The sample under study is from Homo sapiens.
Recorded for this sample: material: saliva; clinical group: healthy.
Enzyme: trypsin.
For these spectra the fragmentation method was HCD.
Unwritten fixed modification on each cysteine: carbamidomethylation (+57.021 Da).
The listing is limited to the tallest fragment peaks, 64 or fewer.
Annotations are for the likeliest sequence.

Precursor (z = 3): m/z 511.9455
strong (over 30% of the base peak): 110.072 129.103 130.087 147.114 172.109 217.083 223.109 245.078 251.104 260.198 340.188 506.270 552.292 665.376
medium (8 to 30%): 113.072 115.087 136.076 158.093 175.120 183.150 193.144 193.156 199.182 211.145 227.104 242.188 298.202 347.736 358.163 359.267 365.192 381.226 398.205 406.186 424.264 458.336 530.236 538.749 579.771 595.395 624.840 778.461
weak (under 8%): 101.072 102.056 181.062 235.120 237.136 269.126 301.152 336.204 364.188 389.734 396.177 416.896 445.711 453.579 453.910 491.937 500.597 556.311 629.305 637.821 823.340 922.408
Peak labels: 147.114 y1 +K; 260.198 y2 +L; 359.267 y3 +V; 458.336 y4 +V; 595.395 y5 +H; 298.202 y5(2+); 347.736 y6(2+) +V; 556.311 y10(2+); 624.840 y11(2+) +H; 416.896 y11(3+); 538.749 b9(2+); 637.821 b11(2+) +VV; 129.103 y1-H2O; 130.087 y1-NH3; 242.188 y2-H2O; 269.126 b2-NH3; 406.186 b3-NH3; 823.340 b7-NH3; 922.408 b8-NH3; 530.236 b9-NH3(2+); 579.771 b10-NH3(2+); 629.305 b11-NH3(2+); 506.270 p-NH3(3+); 336.204 int VHV; 101.072 imm. Q; 110.072 imm. H
Potential peptides:
1) RQ[+0.9840]HSSQDVHVVLK	0.75
2) R[+0.9840]QHSSQDVHVVLK	0.20
Localization is not certain.
Taxon: Homo sapiens
Neutral mass: 1532.815 Da